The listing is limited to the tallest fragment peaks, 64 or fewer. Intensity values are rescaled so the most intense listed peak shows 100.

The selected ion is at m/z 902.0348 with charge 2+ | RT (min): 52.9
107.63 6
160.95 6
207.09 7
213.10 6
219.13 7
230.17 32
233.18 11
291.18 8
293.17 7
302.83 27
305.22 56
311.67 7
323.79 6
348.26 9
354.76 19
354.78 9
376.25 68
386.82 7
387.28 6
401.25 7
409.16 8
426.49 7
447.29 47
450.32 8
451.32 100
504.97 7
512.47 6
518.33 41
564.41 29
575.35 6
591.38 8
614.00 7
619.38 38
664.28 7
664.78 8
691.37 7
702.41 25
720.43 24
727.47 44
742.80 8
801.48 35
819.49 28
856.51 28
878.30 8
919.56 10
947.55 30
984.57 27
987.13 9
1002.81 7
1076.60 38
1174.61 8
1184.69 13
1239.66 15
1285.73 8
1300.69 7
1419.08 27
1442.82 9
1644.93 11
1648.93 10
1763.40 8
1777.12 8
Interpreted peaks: 451.32 -> y(1) +K[TMTpro], 564.41 -> y(2) +L, 727.47 -> y(3) +Y, 856.51 -> y(4) +E, 984.57 -> y(5) +Q, 1184.69 -> y(7) +TV, 1285.73 -> y(8) +T, 376.25 -> b(1) +[TMTpro]-A, 447.29 -> b(2) +A, 518.33 -> b(3) +A, 619.38 -> b(4) +T, 720.43 -> b(5) +T, 819.49 -> b(6) +V, 947.55 -> b(7) +Q, 1076.60 -> b(8) +E, 1239.66 -> b(9) +Y, 702.41 -> b(5)-18, 801.48 -> b(6)-18, 348.26 -> a(1), 591.38 -> a(4), 919.56 -> a(7), 305.22 -> tag ion
Interpretation: [TMTpro]-AAATTVQEYLK[TMTpro]
Match probability: 99%
Mods: a TMTpro tag on the N-terminus and a TMTpro tag on K11 | Chemical formula: C69[13C]14H137N15[15N]4O24 | Error: +6.4 ppm | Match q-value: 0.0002 | Protein: Villin-1 (Vil1, Q62468) | Species: Mus musculus

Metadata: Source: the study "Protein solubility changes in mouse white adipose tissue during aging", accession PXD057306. The sample was obtained from Mus musculus. Sample conditions: run type: fraction series; material: white adipose tissue; fraction: basic pH reverse phase fraction 34. Protein cleavage by trypsin. Spectra from Q Exactive HF, fragmentation method HCD.